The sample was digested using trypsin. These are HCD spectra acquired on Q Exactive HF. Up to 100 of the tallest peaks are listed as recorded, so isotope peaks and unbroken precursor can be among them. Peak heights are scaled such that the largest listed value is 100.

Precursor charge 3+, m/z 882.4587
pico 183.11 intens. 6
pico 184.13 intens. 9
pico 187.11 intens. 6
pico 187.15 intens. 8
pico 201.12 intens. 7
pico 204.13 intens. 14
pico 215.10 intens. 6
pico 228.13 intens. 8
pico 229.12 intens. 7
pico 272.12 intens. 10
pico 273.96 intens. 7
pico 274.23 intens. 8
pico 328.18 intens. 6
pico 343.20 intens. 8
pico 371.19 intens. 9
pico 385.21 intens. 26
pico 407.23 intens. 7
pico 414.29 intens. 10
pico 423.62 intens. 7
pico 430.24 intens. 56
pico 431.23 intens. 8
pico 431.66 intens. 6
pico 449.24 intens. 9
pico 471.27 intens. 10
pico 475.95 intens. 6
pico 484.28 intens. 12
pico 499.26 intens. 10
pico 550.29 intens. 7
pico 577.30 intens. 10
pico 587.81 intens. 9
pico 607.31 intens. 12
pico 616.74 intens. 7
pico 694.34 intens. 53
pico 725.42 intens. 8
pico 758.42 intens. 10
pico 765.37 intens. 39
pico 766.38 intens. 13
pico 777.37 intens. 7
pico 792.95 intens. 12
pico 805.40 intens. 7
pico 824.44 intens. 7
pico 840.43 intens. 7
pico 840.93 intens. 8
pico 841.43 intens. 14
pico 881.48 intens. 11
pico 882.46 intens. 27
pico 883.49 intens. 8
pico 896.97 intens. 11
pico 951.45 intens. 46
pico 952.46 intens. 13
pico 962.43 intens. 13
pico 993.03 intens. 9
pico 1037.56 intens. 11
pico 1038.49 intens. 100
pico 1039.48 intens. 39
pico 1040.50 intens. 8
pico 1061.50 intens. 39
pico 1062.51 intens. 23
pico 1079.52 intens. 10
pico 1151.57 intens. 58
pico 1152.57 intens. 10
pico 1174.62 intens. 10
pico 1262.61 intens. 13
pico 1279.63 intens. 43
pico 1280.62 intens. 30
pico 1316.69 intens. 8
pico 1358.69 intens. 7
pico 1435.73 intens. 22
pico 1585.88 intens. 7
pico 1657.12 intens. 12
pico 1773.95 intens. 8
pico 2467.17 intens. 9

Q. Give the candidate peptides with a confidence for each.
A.
- FTLHYNADVPLSIHALLYFPEGK	probable

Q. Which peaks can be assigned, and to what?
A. 187.11: y2-NH3, 204.13: y2, 430.24: y4, 471.27: a4, 499.26: b4, 577.30: y5, 587.81: y10++, 792.95: y14++, 840.43: b15++, 840.93: b15++ isotope, 841.43: b15++ 2nd isotope, 882.46: parent+++, 896.97: b16++, 962.43: b8, 1037.56: y9, 1061.50: b9, 1062.51: b9 isotope, 1174.62: y10, 1358.69: b12

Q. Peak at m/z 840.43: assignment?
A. The ion observed at m/z 840.43 is b15++. It represents the first 15 residues (FTLHYNADVPLSIHA), charge 2+.

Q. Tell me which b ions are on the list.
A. b4, b8, b9, b12, b15 and b16.

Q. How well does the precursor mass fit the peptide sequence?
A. The error is -5.5 ppm relative to the theoretical m/z of 882.4636.

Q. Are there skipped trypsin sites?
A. Zero missed sites.